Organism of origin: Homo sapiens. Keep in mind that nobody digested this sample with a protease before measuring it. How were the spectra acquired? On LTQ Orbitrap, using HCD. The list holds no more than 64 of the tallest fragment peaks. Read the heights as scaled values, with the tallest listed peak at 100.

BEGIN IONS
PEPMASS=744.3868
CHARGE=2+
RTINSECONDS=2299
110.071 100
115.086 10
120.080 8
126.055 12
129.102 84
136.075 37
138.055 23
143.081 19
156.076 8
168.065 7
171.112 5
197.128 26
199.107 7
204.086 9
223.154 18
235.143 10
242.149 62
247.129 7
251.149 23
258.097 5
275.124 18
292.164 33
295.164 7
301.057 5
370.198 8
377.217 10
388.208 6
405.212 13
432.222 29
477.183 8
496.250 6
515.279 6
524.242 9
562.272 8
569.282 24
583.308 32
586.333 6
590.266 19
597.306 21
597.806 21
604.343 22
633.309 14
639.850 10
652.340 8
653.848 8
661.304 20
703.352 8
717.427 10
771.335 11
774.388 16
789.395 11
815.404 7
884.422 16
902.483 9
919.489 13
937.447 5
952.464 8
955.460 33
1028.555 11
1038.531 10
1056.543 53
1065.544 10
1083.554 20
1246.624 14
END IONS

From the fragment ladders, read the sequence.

The neutral mass of the precursor (m/z 744.3868, 2+) is 1486.759 Da.

Beginning at water plus a proton (19.018), read the y ions from the C-terminus:
y2 295.164: +276.146 = a gap consistent with L/I + Y
y3 432.222: +137.058 = H
y4 569.282: +137.060 = H
y6 771.335: +202.053 = a gap consistent with D + S
y7 884.422: +113.087 = L/I
y8 955.460: +71.038 = A
y9 1083.554: +128.094 = K
y10 1246.624: +163.070 = Y
Going from the last y ion to the whole peptide (MH+): 241.14 = a gap consistent with L/I + Q

b fragments, read from the N-terminus, starting with one proton (1.007):
b2 143.081: +142.074 = tentatively A + A
b3 242.149: +99.068 = V
b4 405.212: +163.063 = Y
b6 604.343: +199.131 = a gap consistent with A + K
b7 717.427: +113.084 = L/I
b9 919.489: +202.062 = a gap consistent with A + M, or C + V, or D + S
b10 1056.543: +137.054 = H
Spacing between the final b ion and MH+ minus water: 413.21 = an unassigned stretch

So far the sequence reads <gap 142.074>VYKAL<gap 202.062>HH<gap 276.146>, with masses in place of the unread parts. I and L are not distinguished.

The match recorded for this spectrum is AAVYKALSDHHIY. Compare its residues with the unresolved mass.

Gap 142.074 -> AA (142.074)
Gap 202.062 -> SD (202.059)
Gap 276.146 -> IY (276.147)
Total: 1486.757 Da calculated, 1486.759 Da from the precursor.

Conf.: very strong
Peak assignments:
110.07 Imm-H
115.09 a2
136.08 Imm-Y
143.08 b2
171.11 int AV
223.15 int HI-CO
242.15 b3
247.13 int HH-CO
251.15 int HI
275.12 int HH
292.16 int YK
295.16 y2
377.22 a4
388.21 int HHI
405.21 b4
432.22 y3
477.18 int SDHH
569.28 y4
586.33 b6-H2O
597.31 b11^2+
597.81 b11^2+ isotope
604.34 b6
653.85 b12^2+
717.43 b7
771.34 y6
884.42 y7
919.49 b9
937.45 y8-H2O
955.46 y8
1028.56 a10
1038.53 b10-H2O
1056.54 b10
1065.54 y9-H2O
1083.55 y9
1246.62 y10